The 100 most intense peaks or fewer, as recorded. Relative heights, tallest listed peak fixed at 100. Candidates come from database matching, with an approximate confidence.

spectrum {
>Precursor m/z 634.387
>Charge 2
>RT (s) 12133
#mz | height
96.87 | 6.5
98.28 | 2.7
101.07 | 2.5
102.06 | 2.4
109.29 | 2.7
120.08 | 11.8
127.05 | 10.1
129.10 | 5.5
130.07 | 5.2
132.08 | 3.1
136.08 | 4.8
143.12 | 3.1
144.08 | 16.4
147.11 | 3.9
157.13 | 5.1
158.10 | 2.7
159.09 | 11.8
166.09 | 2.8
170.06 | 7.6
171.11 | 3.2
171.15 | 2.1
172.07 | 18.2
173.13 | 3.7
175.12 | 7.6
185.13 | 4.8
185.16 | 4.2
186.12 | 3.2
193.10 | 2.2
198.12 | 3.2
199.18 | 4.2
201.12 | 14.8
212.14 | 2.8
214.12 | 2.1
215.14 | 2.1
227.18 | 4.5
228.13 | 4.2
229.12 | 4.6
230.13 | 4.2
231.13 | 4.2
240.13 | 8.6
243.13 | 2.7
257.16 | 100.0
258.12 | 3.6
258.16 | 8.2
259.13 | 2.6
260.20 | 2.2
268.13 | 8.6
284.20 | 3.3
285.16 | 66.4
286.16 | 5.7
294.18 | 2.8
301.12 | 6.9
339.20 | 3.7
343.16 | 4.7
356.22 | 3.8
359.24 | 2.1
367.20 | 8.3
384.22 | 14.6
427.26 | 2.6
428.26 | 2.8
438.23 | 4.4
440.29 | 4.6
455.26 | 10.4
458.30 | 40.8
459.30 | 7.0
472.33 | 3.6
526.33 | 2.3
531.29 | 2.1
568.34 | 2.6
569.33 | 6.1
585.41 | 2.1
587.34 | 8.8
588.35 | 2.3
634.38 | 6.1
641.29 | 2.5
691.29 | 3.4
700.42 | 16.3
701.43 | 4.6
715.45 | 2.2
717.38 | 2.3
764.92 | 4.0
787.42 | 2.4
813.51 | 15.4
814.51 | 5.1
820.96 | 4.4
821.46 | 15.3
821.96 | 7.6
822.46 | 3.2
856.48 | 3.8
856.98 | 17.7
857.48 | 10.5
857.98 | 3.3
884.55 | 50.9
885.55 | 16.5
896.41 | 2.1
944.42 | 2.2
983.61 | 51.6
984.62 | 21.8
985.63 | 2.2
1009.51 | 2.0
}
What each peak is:
a2: 257.16
b2: 285.16
y9: 983.61
y8: 884.55
y4: 458.30
y9 isotope: 984.62
b1: 172.07
y8 isotope: 885.55
a1: 144.08
y6: 700.42
y7: 813.51
b3: 384.22
b4: 455.26
y5: 587.34
b2-NH3: 268.13
b3-NH3: 367.20
a2 isotope: 258.16
y4 isotope: 459.30
y5-H2O: 569.33
b2 isotope: 286.16
y1-H2O: 129.10
int(AL-CO): 157.13
y7 isotope: 814.51
int(AL): 185.13
y6 isotope: 701.43
y4-H2O: 440.29
int(LL): 227.18
b4-NH3: 438.23
int(LL-CO): 199.18
y1: 147.11
int(LVA): 284.20
int(VA): 171.11
int(VA-CO): 143.12
int(LE): 243.13
b5: 568.34
int(ALLE): 427.26
Imm-E: 102.06
y5 isotope: 588.35
y2: 260.20
int(TL): 215.14
Leading candidate: (+57.02)-NLVALLEPTLK
Confidence in the match: 65%
Neutral mass: 1266.759 Da

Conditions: Experimental condition: organism: Synechococcus; treatment: cyanophage infection. Proteins were digested with trypsin. The mass spectrometer used was Q Exactive, with HCD as the fragmentation method.